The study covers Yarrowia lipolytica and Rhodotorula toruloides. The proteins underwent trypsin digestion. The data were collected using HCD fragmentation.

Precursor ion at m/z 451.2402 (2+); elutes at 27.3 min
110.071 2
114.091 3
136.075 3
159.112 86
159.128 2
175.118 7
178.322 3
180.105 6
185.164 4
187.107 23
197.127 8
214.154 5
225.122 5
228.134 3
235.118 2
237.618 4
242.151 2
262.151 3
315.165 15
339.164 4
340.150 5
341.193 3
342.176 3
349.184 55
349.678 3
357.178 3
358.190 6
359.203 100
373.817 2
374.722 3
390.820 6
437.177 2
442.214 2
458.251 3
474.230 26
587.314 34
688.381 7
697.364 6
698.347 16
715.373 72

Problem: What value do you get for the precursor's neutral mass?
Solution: 900.466 Da, i.e. (m/z − 1.00728) × 2.

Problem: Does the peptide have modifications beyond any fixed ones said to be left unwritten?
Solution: Modifications to report: none.

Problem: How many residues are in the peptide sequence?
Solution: It contains 8 residues.

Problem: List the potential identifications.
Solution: SVQLDPSR
Assignment confidence: 99%

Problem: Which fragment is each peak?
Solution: 159.112 -> a2 | 175.118 -> y1 | 187.107 -> b2 | 214.154 -> int QL-CO | 228.134 -> int VQ | 237.618 -> y4^2 | 242.151 -> int QL | 262.151 -> y2 | 315.165 -> b3 | 341.193 -> y3-H2O | 342.176 -> y3-NH3 | 349.184 -> y6-H2O^2 | 349.678 -> y6-NH3^2 | 357.178 -> int QLD | 358.190 -> y6^2 | 359.203 -> y3 | 474.230 -> y4 | 587.314 -> y5 | 697.364 -> y6-H2O | 698.347 -> y6-NH3 | 715.373 -> y6

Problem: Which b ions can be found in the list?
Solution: b2 and b3.

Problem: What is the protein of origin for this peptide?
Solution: CCCH zinc finger and SMR domain containing protein (AAT19DRAFT_8627, A0A2T0AHS7, Rhodotorula toruloides), residues 703 to 710 (not unique: other genes encoding it, 3).